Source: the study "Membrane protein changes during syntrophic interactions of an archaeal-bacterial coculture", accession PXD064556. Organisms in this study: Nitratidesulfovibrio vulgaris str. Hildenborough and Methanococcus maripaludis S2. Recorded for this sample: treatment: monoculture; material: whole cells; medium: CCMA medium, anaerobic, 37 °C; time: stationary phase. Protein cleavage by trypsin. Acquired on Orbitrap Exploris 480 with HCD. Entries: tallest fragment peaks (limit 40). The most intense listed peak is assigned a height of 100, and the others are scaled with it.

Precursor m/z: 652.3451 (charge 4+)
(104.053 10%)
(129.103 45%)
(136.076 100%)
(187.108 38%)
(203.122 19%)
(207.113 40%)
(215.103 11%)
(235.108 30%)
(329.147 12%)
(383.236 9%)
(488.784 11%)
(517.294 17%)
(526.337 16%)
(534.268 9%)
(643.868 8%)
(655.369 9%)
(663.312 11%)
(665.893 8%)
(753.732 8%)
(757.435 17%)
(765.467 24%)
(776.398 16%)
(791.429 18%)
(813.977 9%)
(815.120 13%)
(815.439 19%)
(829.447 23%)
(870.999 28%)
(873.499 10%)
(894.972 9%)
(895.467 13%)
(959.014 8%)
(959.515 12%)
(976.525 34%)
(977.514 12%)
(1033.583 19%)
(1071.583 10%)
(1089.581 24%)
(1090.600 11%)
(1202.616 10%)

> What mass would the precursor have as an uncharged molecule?
2605.351 Da. Working: subtract the proton mass 1.00728 from the m/z, then multiply by 4.

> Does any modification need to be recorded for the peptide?
No, none.

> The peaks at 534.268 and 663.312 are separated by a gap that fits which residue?
The gap equals 129.044 and corresponds to glutamate (E), which has a residue mass of 129.043.

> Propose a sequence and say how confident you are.
YAIENVKMPDDLKLSIIESYHK
Confidence in the match: 99%
Also possible: none close

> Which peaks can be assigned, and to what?
104.053 is imm. M | 129.103 is y1-H2O | 136.076 is imm. Y | 207.113 is a2 | 235.108 is b2 | 534.268 is y4 | 663.312 is y5 | 665.893 is y11++ | 753.732 is y19+++ | 776.398 is y6 | 791.429 is y20+++ | 829.447 is y14++ | 894.972 is y15++ | 895.467 is y15++ iso1 | 959.014 is y16++ | 959.515 is y16++ iso1 | 976.525 is y8 | 1071.583 is y9-H2O

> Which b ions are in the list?
b2.

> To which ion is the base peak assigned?
m/z 136.076 is identified as imm. Y, representing the immonium ion of tyrosine.